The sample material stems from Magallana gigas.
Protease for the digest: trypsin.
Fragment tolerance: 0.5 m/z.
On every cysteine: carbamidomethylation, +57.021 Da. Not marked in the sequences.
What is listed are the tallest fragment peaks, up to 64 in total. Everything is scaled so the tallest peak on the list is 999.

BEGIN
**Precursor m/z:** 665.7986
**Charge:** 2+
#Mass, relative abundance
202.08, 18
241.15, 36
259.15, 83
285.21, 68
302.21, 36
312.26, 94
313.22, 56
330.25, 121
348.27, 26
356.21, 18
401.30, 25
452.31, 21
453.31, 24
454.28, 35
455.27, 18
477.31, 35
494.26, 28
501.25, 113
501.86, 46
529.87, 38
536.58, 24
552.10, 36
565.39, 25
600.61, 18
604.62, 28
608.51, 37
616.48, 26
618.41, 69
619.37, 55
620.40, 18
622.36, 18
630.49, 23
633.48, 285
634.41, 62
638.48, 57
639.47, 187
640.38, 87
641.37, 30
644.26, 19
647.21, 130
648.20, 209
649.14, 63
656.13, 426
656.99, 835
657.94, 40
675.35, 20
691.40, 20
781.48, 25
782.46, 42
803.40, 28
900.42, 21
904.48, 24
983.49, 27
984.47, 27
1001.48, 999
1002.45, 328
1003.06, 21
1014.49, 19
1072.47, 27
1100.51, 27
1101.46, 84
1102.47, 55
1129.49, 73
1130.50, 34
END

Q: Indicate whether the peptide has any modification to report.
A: No modifications to list.

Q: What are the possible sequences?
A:
- SNGAPTYYESNK (confidence 0.99)

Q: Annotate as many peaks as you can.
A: y8 at 1001.48 | parent-H2O 2+ at 656.99 | y8 isotope at 1002.45 | b4 or y3-H2O at 330.25 | y8 2+ at 501.25 | b4-H2O at 312.26 | y5 at 640.38 | b3 at 259.15 | y10 at 1129.49 | b3-H2O at 241.15 | a4 at 302.21 | y4 at 477.31 | y10 isotope at 1130.50 | y5 isotope at 641.37 | y6 at 803.40 | y9 at 1072.47 | y3 at 348.27 | y10 2+ at 565.39 | y7 at 904.48 | b7 at 691.40 | b2 at 202.08 | y5-H2O at 622.36

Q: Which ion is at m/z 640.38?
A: m/z 640.38, ion y5, the last 5 residues (YESNK), charge 1+.

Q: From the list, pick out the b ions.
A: b2, b3 and b7.

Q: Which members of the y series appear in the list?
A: y3, y4, y5, y6, y7, y8, y9 and y10.

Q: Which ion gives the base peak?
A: The peak at m/z 1001.48 is the ion y8, which here means the last 8 residues (PTYYESNK), charge 1+.